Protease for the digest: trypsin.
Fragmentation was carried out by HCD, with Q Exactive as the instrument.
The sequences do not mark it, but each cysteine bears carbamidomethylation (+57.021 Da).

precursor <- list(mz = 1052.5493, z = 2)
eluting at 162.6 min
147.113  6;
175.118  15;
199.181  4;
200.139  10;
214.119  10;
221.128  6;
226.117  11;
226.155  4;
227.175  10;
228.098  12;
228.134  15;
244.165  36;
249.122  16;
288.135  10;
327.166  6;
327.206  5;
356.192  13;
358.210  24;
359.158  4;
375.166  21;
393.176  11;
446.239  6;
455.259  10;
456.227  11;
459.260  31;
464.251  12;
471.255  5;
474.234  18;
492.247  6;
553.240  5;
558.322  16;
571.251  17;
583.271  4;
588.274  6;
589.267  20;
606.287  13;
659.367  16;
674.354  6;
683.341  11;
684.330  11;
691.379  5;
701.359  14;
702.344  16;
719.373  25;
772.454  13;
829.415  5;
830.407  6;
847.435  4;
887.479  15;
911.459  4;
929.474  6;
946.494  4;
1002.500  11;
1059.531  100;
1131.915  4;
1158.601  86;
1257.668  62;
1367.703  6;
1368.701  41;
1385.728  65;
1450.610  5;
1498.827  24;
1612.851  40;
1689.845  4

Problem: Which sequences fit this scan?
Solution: FTGSVNIQVVGDDLTVTNPK (0.99)

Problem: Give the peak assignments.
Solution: 147.113 -> y1, 244.165 -> y2, 358.210 -> y3, 459.260 -> y4, 558.322 -> y5, 659.367 -> y6, 772.454 -> y7, 887.479 -> y8, 1002.500 -> y9, 1059.531 -> y10, 1158.601 -> y11, 1257.668 -> y12, 1385.728 -> y13, 1498.827 -> y14, 1612.851 -> y15, 249.122 -> b2, 393.176 -> b4, 492.247 -> b5, 606.287 -> b6, 719.373 -> b7, 847.435 -> b8, 946.494 -> b9, 226.155 -> y2-18, 1367.703 -> y13-18, 1368.701 -> y13-17, 288.135 -> b3-18, 375.166 -> b4-18, 474.234 -> b5-18, 588.274 -> b6-18, 589.267 -> b6-17, 701.359 -> b7-18, 702.344 -> b7-17, 829.415 -> b8-18, 830.407 -> b8-17, 929.474 -> b9-17, 221.128 -> a2, 464.251 -> a5, 691.379 -> a7, 200.139 -> internal NI-28, 214.119 -> internal VN, 228.134 -> internal NI, 356.192 -> internal NIQ, 455.259 -> internal VNIQ

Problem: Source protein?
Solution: phosphopyruvate hydratase (ENO1, H0Z098), residues 356 to 375.

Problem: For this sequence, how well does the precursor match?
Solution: Using the theoretical m/z of 1052.5497, one obtains an error of -0.4 ppm.

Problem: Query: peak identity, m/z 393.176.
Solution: You are looking at b4 at m/z 393.176, which corresponds to the first 4 residues (FTGS), charge 1+.